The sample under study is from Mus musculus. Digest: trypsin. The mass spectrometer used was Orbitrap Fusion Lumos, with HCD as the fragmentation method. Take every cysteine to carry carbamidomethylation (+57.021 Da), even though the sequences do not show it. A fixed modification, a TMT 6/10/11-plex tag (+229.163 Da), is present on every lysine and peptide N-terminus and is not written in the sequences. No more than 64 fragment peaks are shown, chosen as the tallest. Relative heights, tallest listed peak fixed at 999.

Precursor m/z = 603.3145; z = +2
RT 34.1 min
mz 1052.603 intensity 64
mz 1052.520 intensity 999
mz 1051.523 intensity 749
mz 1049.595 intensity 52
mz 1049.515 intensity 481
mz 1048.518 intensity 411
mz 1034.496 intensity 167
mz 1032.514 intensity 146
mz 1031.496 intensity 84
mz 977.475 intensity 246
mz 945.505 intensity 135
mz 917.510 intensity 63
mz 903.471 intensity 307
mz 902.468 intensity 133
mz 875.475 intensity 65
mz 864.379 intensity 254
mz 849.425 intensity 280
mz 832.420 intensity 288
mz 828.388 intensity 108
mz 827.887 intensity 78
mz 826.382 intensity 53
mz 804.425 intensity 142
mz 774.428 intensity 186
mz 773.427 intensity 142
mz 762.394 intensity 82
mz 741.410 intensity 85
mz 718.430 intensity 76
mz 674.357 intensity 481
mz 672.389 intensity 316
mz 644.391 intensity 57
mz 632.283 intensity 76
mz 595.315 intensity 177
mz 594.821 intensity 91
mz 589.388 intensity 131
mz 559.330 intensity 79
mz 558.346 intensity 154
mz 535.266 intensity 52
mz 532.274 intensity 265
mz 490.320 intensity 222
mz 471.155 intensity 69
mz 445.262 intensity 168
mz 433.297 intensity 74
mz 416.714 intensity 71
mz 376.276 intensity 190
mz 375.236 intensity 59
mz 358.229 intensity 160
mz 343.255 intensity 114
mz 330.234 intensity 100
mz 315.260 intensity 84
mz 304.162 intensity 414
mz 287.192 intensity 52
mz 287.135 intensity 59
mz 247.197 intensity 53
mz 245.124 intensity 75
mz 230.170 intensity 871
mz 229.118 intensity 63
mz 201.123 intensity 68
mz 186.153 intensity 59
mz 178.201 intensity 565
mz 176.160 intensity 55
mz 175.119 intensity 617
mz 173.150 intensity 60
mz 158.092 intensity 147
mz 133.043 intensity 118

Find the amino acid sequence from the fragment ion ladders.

For the precursor at m/z 603.3145 in charge state 2+, the neutral mass is 1204.614 Da.

y ladder from the C-terminus, baseline water + proton = 19.018:
y1 175.119: +156.101 = R
y2 304.162: +129.043 = E
y4 532.274: +228.112 = tentatively D + L/I, or E + V, or M + P, order unknown
What remains between the final y ion and the whole peptide (MH+)? 673.35 = a gap (residues unknown)

b series (read from the N-terminus; start 1.007, a proton):
b1 343.255: +342.248 = L/I with the terminal +229.16
b3 559.330: +216.075 = tentatively D + T, or E + S, order unknown
b4 674.357: +115.027 = D
b5 773.427: +99.070 = V
b6 902.468: +129.041 = E
Beyond the last b ion, up to the whole peptide (MH+, less water): 285.14 = tentatively E + R, or V + W, order unknown

That gives L[gap 216.075]DVEER; these steps do not settle the rest. Mass does not tell L from I, so L stands for either.

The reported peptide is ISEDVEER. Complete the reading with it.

The gap of 216.075 is SE, calculated 216.075.
The whole peptide comes to 1204.614 Da, against 1204.614 measured.

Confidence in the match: near certain
Marked peaks: 175.12 [y1] | 304.16 [y2] | 532.27 [y4] | 343.26 [b1] | 559.33 [b3] | 674.36 [b4] | 773.43 [b5] | 902.47 [b6] | 158.09 [y1-NH3] | 287.14 [y2-NH3] | 315.26 [a1] | 230.17 [cleaved tag]
Another precursor seems to contribute: QSLNCLSR, charge 2, m/z 603.83; its peaks: 375.24 [y3] | 445.26 [b2] | 535.27 [y4] | 558.35 [b3] | 672.39 [b4] | 762.39 [y6] | 832.42 [b5] | 849.43 [y7] | 945.51 [b6]